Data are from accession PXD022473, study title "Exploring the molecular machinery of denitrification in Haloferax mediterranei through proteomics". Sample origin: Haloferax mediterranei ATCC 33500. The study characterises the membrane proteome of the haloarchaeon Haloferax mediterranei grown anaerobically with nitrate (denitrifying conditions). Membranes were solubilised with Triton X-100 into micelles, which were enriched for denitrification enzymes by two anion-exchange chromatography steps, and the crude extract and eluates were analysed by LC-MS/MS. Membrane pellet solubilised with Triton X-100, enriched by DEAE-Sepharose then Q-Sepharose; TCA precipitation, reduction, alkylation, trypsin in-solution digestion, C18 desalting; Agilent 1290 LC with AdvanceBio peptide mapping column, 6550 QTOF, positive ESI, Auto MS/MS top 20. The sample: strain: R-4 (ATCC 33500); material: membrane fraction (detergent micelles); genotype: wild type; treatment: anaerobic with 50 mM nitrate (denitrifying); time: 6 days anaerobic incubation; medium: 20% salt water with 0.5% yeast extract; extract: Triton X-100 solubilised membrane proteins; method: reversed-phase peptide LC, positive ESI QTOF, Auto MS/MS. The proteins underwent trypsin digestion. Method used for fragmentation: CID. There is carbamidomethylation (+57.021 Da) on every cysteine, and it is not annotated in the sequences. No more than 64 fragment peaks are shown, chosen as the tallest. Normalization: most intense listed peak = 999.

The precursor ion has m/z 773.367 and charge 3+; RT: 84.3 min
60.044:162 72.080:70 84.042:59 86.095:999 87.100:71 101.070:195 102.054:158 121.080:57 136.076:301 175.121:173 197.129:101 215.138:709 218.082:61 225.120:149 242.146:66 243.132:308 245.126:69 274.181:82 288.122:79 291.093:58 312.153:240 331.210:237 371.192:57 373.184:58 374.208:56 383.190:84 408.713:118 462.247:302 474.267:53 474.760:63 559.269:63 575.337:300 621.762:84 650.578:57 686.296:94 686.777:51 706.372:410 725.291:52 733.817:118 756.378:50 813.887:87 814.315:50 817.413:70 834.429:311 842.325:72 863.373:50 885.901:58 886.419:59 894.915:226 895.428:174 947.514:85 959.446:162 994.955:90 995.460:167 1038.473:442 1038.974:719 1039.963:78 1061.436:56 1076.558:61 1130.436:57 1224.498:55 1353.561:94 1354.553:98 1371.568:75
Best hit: ELSAEYDRDYEIQMLMGVR
P(correct): 99%
Also possible: nothing close
Mods: none
Molecular formula: C99H156N26O34S2
Bonds covered: 12 of 18
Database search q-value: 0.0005
Taxon: Haloferax mediterranei
Order not fixed by the main ion series: E1-L2, Y6-Y10, G17-V18
Annotated peaks: imm. S (60.044), imm. V (72.080), imm. L/I (86.095), imm. L/I isotope (87.100), imm. Q (101.070), a1 (102.054), imm. Y (136.076), y1 (175.121), a2 (215.138), b2-H2O (225.120), b2 (243.132), b3-H2O (312.153), y3 (331.210), int. EIQ (371.192), b4-H2O (383.190), y4 (462.247), y8++ (474.267), y5 (575.337), b10++ (621.762), b11++ (686.296), y6 (706.372), b12-H2O++ (733.817), y7-NH3 (817.413), y7 (834.429), b14-H2O++ (863.373), y14-NH3++ (886.419), y14++ (894.915), y8 (947.514), y15++ (959.446), y16++ (994.955), y16++ isotope (995.460), y17++ (1038.473), y17++ isotope (1038.974), b9-H2O (1061.436), y9 (1076.558), b10-H2O (1224.498), b11-H2O (1353.561), b11-NH3 (1354.553), b11 (1371.568)